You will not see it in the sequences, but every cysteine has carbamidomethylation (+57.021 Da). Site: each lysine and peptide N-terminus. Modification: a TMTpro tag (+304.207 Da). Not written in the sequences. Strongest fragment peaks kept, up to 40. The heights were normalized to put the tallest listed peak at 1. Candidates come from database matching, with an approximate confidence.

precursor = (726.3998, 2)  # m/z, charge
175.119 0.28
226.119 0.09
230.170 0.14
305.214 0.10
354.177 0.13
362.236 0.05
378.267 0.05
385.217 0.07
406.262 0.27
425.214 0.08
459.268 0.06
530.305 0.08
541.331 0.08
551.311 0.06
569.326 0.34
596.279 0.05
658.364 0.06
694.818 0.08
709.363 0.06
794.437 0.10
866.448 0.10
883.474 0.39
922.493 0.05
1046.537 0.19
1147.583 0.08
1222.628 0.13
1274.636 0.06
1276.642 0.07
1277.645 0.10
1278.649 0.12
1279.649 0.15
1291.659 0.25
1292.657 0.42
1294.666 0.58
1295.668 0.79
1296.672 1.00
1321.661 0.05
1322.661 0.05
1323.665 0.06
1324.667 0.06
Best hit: TYPQQAGNIR
Estimated probability: 99%
Mods: only the fixed ones | Calculated mass: 1450.7853 Da | Intensity explained: 37% | Taxon: Arabidopsis thaliana | Precursor neutral mass: 1450.785 Da
Ions assigned: 175.119 is y(1) | 305.214 is whole tag | 354.177 is internal PQQ | 378.267 is a(1) | 385.217 is y(3)-17 | 406.262 is b(1) | 425.214 is internal PQQA | 459.268 is y(4) | 530.305 is y(5) | 541.331 is a(2) | 551.311 is b(2)-18 | 569.326 is b(2) | 596.279 is internal PQQAGN | 658.364 is y(6) | 794.437 is b(4) | 866.448 is y(8)-17 | 883.474 is y(8) | 922.493 is b(5) | 1046.537 is y(9)

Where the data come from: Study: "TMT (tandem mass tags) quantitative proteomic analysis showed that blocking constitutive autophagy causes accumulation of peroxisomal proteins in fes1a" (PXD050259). The sample under study is from Arabidopsis thaliana. Recorded for this sample: material: seedlings; medium: MS solid medium. The protease used was trypsin. The instrument in this experiment was Q Exactive HF; ions were fragmented by HCD.